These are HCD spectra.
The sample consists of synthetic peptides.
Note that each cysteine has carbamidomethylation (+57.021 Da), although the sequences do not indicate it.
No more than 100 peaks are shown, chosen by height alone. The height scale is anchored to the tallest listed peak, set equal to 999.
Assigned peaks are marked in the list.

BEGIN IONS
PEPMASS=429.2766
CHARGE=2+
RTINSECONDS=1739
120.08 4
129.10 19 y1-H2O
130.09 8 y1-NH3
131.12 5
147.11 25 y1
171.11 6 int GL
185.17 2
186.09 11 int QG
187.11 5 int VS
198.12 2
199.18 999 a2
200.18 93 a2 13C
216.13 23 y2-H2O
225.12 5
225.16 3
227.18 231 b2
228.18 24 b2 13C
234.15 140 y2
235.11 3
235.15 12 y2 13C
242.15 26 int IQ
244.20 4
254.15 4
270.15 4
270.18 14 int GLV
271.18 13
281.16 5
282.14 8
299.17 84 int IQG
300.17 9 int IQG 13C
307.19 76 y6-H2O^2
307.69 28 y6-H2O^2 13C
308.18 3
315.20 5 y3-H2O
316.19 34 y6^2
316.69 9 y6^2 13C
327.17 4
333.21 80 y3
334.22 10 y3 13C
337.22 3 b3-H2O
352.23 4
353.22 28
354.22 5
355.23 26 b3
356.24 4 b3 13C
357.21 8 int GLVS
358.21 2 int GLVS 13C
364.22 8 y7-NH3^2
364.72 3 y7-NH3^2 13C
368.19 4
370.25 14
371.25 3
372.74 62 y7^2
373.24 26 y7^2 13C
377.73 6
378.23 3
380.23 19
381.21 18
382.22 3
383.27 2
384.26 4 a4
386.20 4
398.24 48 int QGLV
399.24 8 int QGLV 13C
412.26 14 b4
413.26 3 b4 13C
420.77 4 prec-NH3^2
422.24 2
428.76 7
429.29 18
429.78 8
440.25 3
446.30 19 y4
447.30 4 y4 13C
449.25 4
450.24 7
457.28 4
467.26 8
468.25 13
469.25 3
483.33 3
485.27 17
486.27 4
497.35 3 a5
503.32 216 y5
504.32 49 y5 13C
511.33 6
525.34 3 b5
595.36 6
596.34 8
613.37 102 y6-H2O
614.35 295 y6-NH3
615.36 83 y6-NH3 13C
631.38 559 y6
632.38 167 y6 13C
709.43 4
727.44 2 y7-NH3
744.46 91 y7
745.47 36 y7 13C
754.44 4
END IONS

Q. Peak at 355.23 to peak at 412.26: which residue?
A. The peaks are 57.03 apart, matching glycine (G) with residue mass 57.02.

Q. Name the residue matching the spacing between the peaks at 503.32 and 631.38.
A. The gap equals 128.06 and corresponds to glutamine (Q), which has a residue mass of 128.06.

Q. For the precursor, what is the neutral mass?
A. It is 856.539 Da, since (m/z − 1.00728) × 2 gives that value.

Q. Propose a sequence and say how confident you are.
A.
1. LIQGLVSK: very strong, 99%

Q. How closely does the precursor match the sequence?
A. The error is +0.5 ppm relative to the theoretical m/z of 429.2764.

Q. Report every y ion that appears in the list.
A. y1, y2, y3, y4, y5, y6 and y7.